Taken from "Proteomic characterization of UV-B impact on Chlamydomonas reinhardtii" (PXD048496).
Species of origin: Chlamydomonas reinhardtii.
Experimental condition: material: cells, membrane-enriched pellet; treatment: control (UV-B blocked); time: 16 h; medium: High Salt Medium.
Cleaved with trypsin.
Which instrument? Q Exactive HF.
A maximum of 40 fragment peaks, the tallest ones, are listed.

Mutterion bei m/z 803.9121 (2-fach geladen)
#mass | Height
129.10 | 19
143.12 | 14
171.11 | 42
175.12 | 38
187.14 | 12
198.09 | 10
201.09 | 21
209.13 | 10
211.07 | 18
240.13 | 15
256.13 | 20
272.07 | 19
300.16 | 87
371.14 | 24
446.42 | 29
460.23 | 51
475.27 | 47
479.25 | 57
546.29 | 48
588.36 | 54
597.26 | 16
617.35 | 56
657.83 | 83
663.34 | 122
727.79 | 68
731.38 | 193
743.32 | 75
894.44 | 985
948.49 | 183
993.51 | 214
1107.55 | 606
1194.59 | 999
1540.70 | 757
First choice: VAELSNVYNAAAAASR
Posterior probability: 99%
Runners-up: none
PTMs: none; Elemental formula: C68H111N21O24; Precursor error: -0.9 ppm; Share of listed intensity explained: 67%; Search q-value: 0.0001; Measured neutral mass: 1605.810 Da; Order not shown by the fragments: V1-A2, A12-S15
Fragment ions:
175.12  y1
475.27  y5
546.29  y6
617.35  y7
731.38  y8
894.44  y9
993.51  y10
1107.55  y11
1194.59  y12
171.11  b2
300.16  b3
143.12  a2
201.09  int(AE)